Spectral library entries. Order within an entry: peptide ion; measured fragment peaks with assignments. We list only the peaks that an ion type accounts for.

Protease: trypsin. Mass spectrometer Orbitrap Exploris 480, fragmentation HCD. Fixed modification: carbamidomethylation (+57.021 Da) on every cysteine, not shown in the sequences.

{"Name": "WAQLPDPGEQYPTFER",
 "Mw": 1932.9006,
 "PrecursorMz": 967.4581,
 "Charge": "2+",
 "peakList": [[1223.563, 1.00, "y10+"], [1435.646, 0.84, "y12+"], [386.182, 0.49, "b3+"], [612.283, 0.19, "y10++"], [865.418, 0.18, "b8+"], [159.091, 0.17, "imm W"], [136.075, 0.15, "imm Y"], [649.330, 0.14, "y5+"], [175.119, 0.12, "y1+"], [1548.732, 0.09, "y13+"], [258.124, 0.09, "b2+"], [120.081, 0.08, "imm F"], [284.124, 0.07, "internal-PGE"], [499.264, 0.07, "b4+"], [940.452, 0.07, "y7+"]]}
Estimated confidence: 99%

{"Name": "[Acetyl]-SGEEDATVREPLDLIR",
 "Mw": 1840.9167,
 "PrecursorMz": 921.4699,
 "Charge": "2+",
 "peakList": [[641.876, 1.00, "y11++"], [401.286, 0.92, "y3+"], [1441.640, 0.80, "b13+"], [175.118, 0.51, "y1+"], [912.460, 0.45, "prec-H2O++"], [726.451, 0.29, "y6+"], [1116.478, 0.20, "b10+"], [1667.816, 0.16, "b15+"], [763.914, 0.14, "y13++"], [699.392, 0.14, "y12++"], [855.489, 0.13, "y7+"], [1554.726, 0.11, "b14+"], [994.567, 0.11, "y8-NH3+"], [1194.682, 0.11, "y10-NH3+"], [183.149, 0.11, "internal-PL-CO"], [316.113, 0.10, "b3+"], [987.429, 0.10, "b9+"], [187.071, 0.08, "b2+"], [1639.819, 0.07, "a15+"], [271.177, 0.07, "y2-NH3+"], [1093.636, 0.06, "y9-NH3+"], [1326.620, 0.06, "b12+"], [560.182, 0.05, "b5+"], [631.221, 0.05, "b6+"], [714.255, 0.05, "b7-H2O+"], [606.355, 0.05, "y10++"], [516.313, 0.04, "y4+"], [211.144, 0.04, "internal-PL"], [431.139, 0.04, "internal-GEED"], [555.834, 0.04, "y9++"], [632.871, 0.04, "y11-H2O++"]]}
Estimated confidence: 90%

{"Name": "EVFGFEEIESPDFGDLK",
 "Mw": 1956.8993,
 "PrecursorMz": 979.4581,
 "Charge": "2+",
 "peakList": [[120.081, 1.00, "imm F"], [1007.465, 0.95, "y9+"], [878.424, 0.73, "y8+"], [791.391, 0.72, "y7+"], [201.123, 0.54, "a2+"], [1120.552, 0.54, "y10+"], [1378.635, 0.53, "y12+"], [579.313, 0.45, "y5+"], [229.118, 0.40, "b2+"], [1249.590, 0.40, "y11+"], [1582.731, 0.32, "y14+"], [415.197, 0.27, "b4-H2O+"], [205.097, 0.25, "internal-FG"], [358.176, 0.24, "b3-H2O+"], [1525.703, 0.24, "y13+"], [260.196, 0.21, "y2+"], [481.207, 0.21, "internal-FGFE"], [432.245, 0.19, "y4+"], [532.204, 0.19, "internal-PDFGD"], [989.451, 0.17, "y9-H2O+"], [277.118, 0.16, "internal-FE"], [433.208, 0.15, "b4+"], [259.093, 0.14, "internal-EE"], [463.184, 0.14, "internal-GFEE"], [334.140, 0.12, "internal-GFE"], [352.165, 0.12, "internal-FGF"], [1231.585, 0.11, "y11-H2O+"], [691.305, 0.10, "b6-H2O+"], [1360.627, 0.10, "y12-H2O+"], [552.280, 0.10, "a5+"], [177.102, 0.10, "internal-FG-CO"], [562.266, 0.10, "b5-H2O+"], [580.272, 0.09, "b5+"], [211.107, 0.09, "b2-H2O+"], [147.113, 0.09, "y1+"], [838.362, 0.09, "b7+"], [1730.792, 0.09, "y15+ iso1"], [376.185, 0.09, "b3+"], [694.339, 0.08, "y6+"], [129.102, 0.08, "y1-H2O+"], [709.319, 0.07, "b6+"], [405.211, 0.07, "a4+"], [1729.800, 0.07, "y15+"], [406.160, 0.06, "internal-FEE"], [130.086, 0.06, "y1-NH3+"], [860.412, 0.06, "y8-H2O+"], [820.351, 0.05, "b7-H2O+"]]}
Estimated confidence: 99%

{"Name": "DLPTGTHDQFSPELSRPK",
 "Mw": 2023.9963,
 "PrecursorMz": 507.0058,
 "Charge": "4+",
 "peakList": [[201.123, 1.00, "a2+"], [120.081, 0.52, "imm F"], [826.477, 0.41, "y7+"], [129.102, 0.32, "y1-H2O+"], [413.743, 0.25, "y7++"], [600.384, 0.24, "y5+"], [110.071, 0.20, "imm H"], [729.424, 0.16, "y6+"], [487.299, 0.16, "y4+"], [147.112, 0.15, "y1+"], [244.093, 0.12, "internal-DQ"], [244.165, 0.11, "y2+"], [171.113, 0.11, "internal-PT-CO"], [229.118, 0.10, "b2+"], [913.509, 0.10, "y8+"], [199.107, 0.09, "internal-PT"], [227.102, 0.08, "internal-PE"], [130.086, 0.08, "y1-NH3+"], [850.419, 0.07, "y15++"], [185.092, 0.06, "internal-SP"], [609.264, 0.05, "internal-PTGTHD"], [159.076, 0.05, "internal-TG"]]}
Estimated confidence: 99%

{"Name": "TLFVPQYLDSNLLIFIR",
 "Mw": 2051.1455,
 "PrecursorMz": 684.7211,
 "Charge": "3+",
 "peakList": [[187.144, 1.00, "a2+"], [661.439, 1.00, "y5+"], [548.355, 0.93, "y4+"], [215.139, 0.93, "b2+"], [362.207, 0.72, "b3+"], [226.118, 0.67, "internal-PQ"], [435.271, 0.52, "y3+"], [1090.623, 0.51, "y9+"], [136.075, 0.47, "imm Y"], [120.081, 0.46, "imm F"], [389.182, 0.31, "internal-PQY"], [975.598, 0.29, "y8+"], [1366.776, 0.29, "y11+"], [774.522, 0.29, "y6+"], [175.119, 0.28, "y1+"], [1203.707, 0.27, "y10+"], [617.293, 0.25, "internal-PQYLD"], [461.275, 0.24, "b4+"], [888.567, 0.17, "y7+"], [796.948, 0.16, "y13++ iso1"], [796.446, 0.13, "y13++"], [849.449, 0.12, "b7+"], [198.124, 0.11, "internal-PQ-CO"], [686.388, 0.11, "b6+"], [1073.601, 0.11, "y9-NH3+"], [502.265, 0.10, "internal-PQYL"], [418.244, 0.09, "y3-NH3+"], [288.203, 0.09, "y2+"], [233.165, 0.09, "internal-LF-CO"], [787.937, 0.08, "y13-NH3++"], [261.160, 0.06, "internal-LF"], [433.279, 0.06, "a4+"], [271.176, 0.06, "y2-NH3+"], [958.574, 0.06, "y8-NH3+"], [202.083, 0.06, "internal-SN"], [317.109, 0.06, "internal-DSN"], [325.186, 0.05, "internal-VPQ"], [531.331, 0.05, "y4-NH3+"], [344.196, 0.04, "b3-H2O+"]]}
Estimated confidence: 99%